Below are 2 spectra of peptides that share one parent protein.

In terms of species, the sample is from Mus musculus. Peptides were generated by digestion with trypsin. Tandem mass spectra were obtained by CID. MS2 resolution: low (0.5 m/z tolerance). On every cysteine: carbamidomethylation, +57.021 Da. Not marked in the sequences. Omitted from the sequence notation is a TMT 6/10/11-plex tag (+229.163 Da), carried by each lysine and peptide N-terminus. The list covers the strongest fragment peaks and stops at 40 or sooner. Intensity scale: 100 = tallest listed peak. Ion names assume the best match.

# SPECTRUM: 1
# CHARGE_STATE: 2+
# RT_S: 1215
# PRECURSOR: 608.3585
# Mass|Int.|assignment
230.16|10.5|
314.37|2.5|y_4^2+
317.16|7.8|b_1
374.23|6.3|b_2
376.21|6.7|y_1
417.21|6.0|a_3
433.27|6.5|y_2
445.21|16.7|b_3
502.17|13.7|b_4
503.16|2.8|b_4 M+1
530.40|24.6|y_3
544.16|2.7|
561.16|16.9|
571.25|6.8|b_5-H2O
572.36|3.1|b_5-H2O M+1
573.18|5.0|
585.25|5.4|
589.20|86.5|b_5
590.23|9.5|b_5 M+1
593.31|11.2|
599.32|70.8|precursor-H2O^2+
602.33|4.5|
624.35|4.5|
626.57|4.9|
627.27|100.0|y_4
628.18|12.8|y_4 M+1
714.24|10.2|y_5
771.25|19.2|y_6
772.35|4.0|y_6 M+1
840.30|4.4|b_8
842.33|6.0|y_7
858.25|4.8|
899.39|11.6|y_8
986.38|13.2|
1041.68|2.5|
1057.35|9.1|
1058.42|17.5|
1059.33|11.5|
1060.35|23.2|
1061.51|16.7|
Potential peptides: {"SGAGSPPGK": 0.99}

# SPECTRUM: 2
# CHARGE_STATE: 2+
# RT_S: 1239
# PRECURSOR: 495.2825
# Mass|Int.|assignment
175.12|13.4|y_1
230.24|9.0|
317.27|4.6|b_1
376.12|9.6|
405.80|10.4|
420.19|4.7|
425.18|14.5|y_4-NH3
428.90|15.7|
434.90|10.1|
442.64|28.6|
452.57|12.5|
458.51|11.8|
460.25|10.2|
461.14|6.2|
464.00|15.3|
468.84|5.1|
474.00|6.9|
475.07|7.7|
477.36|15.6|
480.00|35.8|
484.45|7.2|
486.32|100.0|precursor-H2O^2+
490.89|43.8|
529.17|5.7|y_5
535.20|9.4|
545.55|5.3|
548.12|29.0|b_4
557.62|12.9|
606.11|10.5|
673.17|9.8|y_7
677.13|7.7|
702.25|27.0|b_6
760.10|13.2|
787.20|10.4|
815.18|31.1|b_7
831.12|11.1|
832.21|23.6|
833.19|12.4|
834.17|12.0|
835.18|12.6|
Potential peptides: {"SGSSPGLR": 0.98}

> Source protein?
Serine/arginine repetitive matrix protein 2 (Srrm2, Q8BTI8).